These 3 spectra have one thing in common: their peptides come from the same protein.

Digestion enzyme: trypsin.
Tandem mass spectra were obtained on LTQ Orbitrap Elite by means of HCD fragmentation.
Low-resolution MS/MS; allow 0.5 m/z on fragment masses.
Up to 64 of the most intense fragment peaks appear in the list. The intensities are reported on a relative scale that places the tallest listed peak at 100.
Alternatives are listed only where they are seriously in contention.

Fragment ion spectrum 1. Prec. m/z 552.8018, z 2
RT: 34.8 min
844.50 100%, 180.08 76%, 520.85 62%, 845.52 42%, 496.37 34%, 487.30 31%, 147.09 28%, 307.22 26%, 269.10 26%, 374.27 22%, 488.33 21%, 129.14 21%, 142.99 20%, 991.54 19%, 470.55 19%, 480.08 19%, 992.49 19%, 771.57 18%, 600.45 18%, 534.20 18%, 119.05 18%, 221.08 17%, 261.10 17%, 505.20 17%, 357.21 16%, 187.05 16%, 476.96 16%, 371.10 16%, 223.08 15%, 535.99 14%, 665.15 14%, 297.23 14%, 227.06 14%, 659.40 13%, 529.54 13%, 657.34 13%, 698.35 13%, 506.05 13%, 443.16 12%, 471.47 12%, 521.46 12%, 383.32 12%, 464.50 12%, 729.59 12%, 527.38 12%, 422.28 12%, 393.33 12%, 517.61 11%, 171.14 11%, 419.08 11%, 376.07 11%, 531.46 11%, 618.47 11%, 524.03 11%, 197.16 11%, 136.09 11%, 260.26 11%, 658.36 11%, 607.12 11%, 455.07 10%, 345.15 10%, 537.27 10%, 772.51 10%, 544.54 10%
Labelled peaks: {"129.14": "y1-H2O", "147.09": "y1", "260.26": "y2", "261.10": "b2", "357.21": "y3-NH3", "374.27": "y3", "376.07": "b3", "487.30": "y4", "496.37": "y8^2", "505.20": "b4", "600.45": "y5", "729.59": "y6", "844.50": "y7", "991.54": "y8"}
Candidates, best first:
#1 LM(ox)DELLNIK (confidence 99%)

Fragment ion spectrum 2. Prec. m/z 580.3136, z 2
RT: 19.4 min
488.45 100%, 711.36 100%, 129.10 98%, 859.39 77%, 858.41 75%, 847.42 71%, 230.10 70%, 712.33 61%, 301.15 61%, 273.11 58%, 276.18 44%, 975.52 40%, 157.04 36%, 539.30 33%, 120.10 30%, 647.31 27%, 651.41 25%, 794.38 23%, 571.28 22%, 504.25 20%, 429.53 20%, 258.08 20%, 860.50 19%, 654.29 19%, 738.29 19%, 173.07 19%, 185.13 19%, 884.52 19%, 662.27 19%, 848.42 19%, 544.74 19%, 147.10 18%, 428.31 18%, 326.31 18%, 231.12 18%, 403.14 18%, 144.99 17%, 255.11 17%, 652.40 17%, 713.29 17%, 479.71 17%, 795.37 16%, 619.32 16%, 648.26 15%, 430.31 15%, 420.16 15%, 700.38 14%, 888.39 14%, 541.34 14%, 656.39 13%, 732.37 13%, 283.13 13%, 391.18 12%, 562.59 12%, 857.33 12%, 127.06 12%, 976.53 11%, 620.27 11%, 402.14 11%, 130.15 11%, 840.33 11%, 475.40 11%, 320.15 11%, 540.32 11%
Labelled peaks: {"129.10": "y1-H2O", "147.10": "y1", "157.04": "a2", "185.13": "b2", "258.08": "y2-H2O", "276.18": "y2", "391.18": "y3", "428.31": "b4", "488.45": "y8^2", "504.25": "y4", "541.34": "b5", "571.28": "p-H2O^2", "619.32": "y5", "656.39": "b6", "732.37": "y6", "847.42": "y7", "848.42": "y7 M+1", "884.52": "b8", "975.52": "y8", "976.53": "y8 M+1"}
Candidates, best first:
#1 ALKDIDIDEK (confidence 99%)

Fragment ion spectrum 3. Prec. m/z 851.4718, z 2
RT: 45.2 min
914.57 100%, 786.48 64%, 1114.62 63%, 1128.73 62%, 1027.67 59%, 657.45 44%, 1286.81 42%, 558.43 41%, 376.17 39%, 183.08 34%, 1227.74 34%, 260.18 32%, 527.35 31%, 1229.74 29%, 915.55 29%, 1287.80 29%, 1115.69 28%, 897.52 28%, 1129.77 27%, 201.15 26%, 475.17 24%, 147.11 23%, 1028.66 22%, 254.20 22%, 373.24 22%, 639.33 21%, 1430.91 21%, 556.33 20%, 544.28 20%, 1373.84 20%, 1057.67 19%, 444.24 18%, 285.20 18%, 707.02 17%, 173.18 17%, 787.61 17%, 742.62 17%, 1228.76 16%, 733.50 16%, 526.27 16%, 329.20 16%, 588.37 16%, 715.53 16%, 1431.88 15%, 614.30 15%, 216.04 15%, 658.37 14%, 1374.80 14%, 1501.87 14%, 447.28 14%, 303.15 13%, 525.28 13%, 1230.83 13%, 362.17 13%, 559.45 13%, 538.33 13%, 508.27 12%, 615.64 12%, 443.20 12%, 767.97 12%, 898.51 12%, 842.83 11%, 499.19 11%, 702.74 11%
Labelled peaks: {"147.11": "y1", "173.18": "a2", "183.08": "b2-H2O", "201.15": "b2", "254.20": "b3-H2O", "260.18": "y2", "329.20": "b4", "373.24": "y3", "444.24": "y4", "556.33": "b7-H2O", "558.43": "y5", "559.45": "y5 M+1", "615.64": "y11^2", "657.45": "y6", "658.37": "y6 M+1", "742.62": "y15-H2O^2", "786.48": "y7", "787.61": "y7 M+1", "842.83": "p-H2O^2", "897.52": "y8-NH3", "914.57": "y8", "915.55": "y8 M+1", "1027.67": "y9", "1028.66": "y9 M+1", "1128.73": "y10", "1129.77": "y10 M+1", "1229.74": "y11", "1230.83": "y11 M+1", "1286.81": "y12", "1287.80": "y12 M+1", "1373.84": "y13", "1374.80": "y13 M+1", "1430.91": "y14", "1431.88": "y14 M+1", "1501.87": "y15"}
Candidates, best first:
#1 ISAGSGTTIQEVNALLK (confidence 99%)

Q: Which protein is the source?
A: Signal recognition particle protein (ffh, B8I7T1, Ruminiclostridium cellulolyticum).

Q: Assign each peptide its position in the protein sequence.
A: LMDELLNIK (202-210), ALKDIDIDEK (361-370), ISAGSGTTIQEVNALLK (401-417).

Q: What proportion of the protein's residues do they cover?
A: 36 out of 448 residues (8%).